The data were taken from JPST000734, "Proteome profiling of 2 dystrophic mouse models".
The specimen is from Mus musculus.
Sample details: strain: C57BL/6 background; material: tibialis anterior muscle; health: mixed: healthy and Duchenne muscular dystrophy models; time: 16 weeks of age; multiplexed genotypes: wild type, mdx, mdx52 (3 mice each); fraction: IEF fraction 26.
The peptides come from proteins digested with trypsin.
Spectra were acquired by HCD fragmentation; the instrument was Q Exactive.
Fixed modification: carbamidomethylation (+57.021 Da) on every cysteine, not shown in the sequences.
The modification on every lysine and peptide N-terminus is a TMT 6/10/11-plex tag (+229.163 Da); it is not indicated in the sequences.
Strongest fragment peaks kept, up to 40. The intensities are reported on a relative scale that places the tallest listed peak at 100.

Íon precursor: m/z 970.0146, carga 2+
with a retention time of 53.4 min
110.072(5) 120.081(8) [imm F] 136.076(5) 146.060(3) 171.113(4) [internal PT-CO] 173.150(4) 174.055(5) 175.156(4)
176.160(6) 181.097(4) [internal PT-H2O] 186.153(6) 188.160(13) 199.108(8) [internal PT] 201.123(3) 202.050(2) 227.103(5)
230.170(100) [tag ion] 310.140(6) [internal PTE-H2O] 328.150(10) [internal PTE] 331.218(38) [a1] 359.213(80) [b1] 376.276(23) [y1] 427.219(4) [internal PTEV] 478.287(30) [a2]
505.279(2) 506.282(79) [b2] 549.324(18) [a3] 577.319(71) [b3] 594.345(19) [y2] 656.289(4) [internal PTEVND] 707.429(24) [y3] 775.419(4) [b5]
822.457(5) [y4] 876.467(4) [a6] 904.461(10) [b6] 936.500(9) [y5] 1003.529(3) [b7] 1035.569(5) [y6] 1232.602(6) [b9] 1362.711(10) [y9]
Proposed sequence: EFAPTEVNDIW[+31.9898]K
Reliability: very likely, 90%
Other possibilities: none
Modifications: dioxidation on W11; Molecular formula: C83[13C]8H137N17[15N]2O27; Monoisotopic mass: 1938.0140 Da; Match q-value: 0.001; From protein: Kelch-like protein 41 (Klhl41, A2AUC9); Protein positions: 559-570; Residues the ladder does not order: P4-T5